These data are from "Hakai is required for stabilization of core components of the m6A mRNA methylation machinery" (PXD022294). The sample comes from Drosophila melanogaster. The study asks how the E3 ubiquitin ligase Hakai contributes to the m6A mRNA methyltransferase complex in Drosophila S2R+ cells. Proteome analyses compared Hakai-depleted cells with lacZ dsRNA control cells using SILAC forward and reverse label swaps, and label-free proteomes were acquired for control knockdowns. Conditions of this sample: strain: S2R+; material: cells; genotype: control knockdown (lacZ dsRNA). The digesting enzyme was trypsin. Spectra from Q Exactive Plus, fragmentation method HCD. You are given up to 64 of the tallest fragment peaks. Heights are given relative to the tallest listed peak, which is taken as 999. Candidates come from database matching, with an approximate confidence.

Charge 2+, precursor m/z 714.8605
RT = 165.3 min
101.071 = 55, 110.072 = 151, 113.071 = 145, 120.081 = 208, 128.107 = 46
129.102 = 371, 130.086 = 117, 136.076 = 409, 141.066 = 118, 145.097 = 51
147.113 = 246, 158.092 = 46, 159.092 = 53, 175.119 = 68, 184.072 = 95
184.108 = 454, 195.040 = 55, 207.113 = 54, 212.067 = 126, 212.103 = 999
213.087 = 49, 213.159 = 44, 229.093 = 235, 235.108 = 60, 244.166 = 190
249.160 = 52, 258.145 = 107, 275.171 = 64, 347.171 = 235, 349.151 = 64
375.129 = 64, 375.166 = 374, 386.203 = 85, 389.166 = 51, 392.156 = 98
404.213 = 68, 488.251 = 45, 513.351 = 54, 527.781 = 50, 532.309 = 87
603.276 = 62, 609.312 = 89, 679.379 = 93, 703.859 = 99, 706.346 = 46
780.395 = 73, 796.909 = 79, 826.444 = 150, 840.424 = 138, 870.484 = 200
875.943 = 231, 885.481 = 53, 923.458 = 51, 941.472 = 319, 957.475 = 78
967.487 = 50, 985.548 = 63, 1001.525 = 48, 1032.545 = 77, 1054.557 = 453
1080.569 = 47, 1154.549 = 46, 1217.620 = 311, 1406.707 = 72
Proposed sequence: [+26.0157]-NAYLDFFKEQK - strong
Modifications: an acetaldehyde adduct on the N-terminus; Precursor error: -1.4 ppm; Share of listed intensity explained: 67%; Bond coverage: 10 of 10; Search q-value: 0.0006; Protein match: Alanine--tRNA ligase, cytoplasmic (AlaRS, Q9VLM8); Measured neutral mass: 1427.706 Da; Order not fixed by the main ion series: none
Identified fragments: 101.071 (Imm-Q); 113.071 (a1); 120.081 (Imm-F); 129.102 (y1-H2O); 130.086 (y1-NH3); 136.076 (Imm-Y); 141.066 (b1); 147.113 (y1); 184.108 (a2); 207.113 (int. AY-CO); 212.103 (b2); 235.108 (int. AY); 258.145 (y2-NH3); 275.171 (y2); 347.171 (a3); 375.166 (b3); 386.203 (y3-H2O); 404.213 (y3); 488.251 (b4); 527.781 (y8++); 532.309 (y4); 603.276 (b5); 609.312 (y9++); 679.379 (y5); 706.346 (prec-NH3++); 826.444 (y6); 923.458 (y7-H2O); 941.472 (y7); 1054.557 (y8); 1154.549 (b9); 1217.620 (y9)